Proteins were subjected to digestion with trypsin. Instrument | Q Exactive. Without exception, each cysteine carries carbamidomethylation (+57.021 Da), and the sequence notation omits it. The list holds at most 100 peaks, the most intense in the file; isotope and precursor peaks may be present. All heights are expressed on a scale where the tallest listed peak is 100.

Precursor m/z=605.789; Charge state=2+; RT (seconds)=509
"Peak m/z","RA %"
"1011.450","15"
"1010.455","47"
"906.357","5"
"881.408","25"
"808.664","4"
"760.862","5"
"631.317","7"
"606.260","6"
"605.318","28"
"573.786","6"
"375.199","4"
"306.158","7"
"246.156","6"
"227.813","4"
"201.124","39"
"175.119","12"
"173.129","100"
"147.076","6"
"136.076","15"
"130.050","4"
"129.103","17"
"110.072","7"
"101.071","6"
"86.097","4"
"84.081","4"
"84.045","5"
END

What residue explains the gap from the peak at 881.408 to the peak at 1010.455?
Observed difference: 129.047. Matching residue: glutamate (E). Residue mass: 129.043.

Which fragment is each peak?
173.129 a2, 1010.455 y8, 201.124 b2, 881.408 y7, 136.076 immonium Y, 1011.450 y8+i, 175.119 y1, 631.317 y5, 101.071 immonium Q, 246.156 y2, 84.045 immonium E-H2O, 375.199 y3

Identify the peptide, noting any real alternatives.
TVESYQQEAR, 99%

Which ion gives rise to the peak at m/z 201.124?
That's b2 at m/z 201.124, in other words the first 2 residues (TV), charge 1+.

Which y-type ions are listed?
y1, y2, y3, y5, y7 and y8.

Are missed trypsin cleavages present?
Missed cleavages: none.